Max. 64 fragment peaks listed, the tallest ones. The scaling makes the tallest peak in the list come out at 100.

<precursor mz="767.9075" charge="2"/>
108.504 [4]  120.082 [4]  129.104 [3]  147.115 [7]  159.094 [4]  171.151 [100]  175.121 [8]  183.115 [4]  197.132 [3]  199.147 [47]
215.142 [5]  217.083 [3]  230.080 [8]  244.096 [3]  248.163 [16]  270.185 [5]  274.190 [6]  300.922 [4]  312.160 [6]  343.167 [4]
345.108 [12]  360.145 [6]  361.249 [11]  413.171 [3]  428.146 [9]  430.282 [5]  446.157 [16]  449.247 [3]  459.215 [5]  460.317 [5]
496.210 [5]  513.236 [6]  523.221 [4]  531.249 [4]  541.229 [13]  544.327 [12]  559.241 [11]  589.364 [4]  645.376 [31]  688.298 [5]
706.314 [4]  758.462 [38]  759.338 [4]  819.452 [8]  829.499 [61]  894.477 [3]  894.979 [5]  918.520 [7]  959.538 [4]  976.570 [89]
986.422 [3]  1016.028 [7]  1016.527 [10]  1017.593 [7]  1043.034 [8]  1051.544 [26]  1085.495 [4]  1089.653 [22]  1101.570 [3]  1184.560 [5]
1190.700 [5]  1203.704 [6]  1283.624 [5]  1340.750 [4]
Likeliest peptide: GGDDTLFALTNGVVR
Estimated confidence: 99%
Calculated monoisotopic mass: 1533.7787 Da; Mass error: +14.1 ppm; Share of listed intensity explained: 70%; Bonds covered: 11 of 14; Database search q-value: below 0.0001; Observed mass: 1533.800 Da
Ions assigned: y(1) (175.121), y(2) (274.190), y(4) (430.282), y(5) (544.327), y(6) (645.376), y(7) (758.462), y(8) (829.499), y(9) (976.570), y(10) (1089.653), y(11) (1190.700), b(3) (230.080), b(4) (345.108), b(5) (446.157), b(6) (559.241), b(7) (706.314), y(9)-NH3 (959.538), b(5)-H2O (428.146), b(6)-H2O (541.229), b(7)-H2O (688.298), b(8)-H2O (759.338), a(6) (531.249), int. VV-CO (171.151), int. TL-H2O (197.132), int. VV (199.147), int. TL (215.142), int. DT (217.083), imm F (120.082)

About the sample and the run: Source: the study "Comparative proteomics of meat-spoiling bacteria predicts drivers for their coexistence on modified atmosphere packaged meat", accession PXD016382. Sample conditions: material: bacterial cells; medium: meat simulation medium; time: exponential growth phase. Digest: trypsin. Acquisition: HCD on Q Exactive HF-X.